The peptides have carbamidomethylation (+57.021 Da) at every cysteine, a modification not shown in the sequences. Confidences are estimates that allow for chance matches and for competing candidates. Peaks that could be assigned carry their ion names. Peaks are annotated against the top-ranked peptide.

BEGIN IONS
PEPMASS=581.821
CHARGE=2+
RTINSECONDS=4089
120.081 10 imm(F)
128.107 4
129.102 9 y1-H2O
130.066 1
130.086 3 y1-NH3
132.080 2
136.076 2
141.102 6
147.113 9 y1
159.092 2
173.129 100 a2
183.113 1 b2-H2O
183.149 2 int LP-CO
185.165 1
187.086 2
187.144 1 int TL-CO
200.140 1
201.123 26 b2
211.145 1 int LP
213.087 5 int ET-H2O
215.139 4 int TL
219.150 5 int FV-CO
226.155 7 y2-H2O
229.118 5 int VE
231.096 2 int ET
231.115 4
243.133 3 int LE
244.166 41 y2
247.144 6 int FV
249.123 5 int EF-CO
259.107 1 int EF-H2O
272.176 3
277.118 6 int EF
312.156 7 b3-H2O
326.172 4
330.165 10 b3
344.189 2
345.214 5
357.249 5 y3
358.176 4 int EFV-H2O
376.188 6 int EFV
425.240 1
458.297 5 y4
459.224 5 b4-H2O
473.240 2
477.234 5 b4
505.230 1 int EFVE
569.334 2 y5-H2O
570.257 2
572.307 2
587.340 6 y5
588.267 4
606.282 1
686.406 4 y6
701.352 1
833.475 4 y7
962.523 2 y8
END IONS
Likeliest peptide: SLEFVETLPK
Chance of being right: 99%
Modified residues: none
Explained intensity: 86%
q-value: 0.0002
From protein: AMP-binding protein (TDE_0040, Q73RP5)
Order not shown by the fragments: S1-L2

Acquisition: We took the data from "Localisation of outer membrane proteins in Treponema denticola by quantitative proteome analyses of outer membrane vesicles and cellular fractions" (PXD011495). Biological source: Treponema denticola ATCC 35405. The sample: strain: ATCC 35405. Proteolysis was carried out with trypsin. What were the spectra measured on? Q Exactive.